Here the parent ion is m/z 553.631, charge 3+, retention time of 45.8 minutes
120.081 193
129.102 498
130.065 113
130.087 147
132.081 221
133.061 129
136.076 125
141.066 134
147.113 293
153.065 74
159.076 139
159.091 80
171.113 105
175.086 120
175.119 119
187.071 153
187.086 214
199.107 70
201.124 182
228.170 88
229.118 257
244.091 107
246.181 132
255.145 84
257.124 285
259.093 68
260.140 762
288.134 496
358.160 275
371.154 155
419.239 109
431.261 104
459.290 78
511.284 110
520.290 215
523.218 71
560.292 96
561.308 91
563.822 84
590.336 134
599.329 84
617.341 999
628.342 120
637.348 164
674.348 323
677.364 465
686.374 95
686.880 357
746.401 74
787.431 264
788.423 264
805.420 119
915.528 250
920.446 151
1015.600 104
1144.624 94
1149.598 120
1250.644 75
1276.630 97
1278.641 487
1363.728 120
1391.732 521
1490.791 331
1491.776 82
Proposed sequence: TWVEEVKINEGNLK
Assignment confidence: fairly confident
Modified residues: none; Molecular formula: C74H119N19O24; Theoretical neutral mass: 1657.8675 Da; Explained intensity: 28%; Backbone bonds with an ion: 6 of 13; Organism: Sordaria macrospora
Assignments: 129.102 [y1-H2O]; 130.087 [y1-NH3]; 147.113 [y1]; 159.091 [immonium W]; 260.140 [a2]; 288.134 [b2]; 358.160 [int VEE]; 431.261 [y4]; 674.348 [y6]; 686.374 [y12++]; 787.431 [y7]; 915.528 [y8]

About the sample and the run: Species: Sordaria macrospora. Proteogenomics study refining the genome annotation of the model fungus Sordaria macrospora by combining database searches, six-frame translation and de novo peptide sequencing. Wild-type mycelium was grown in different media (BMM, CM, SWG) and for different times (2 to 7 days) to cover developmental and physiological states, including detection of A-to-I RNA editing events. Recorded for this sample: strain: R19027 (wild type); genotype: wild type; genome: PRJNA391581; material: mycelium; time: 7 days; medium: BMM liquid medium; method: trypsin digestion, pH 8. Proteins were proteolysed with trypsin.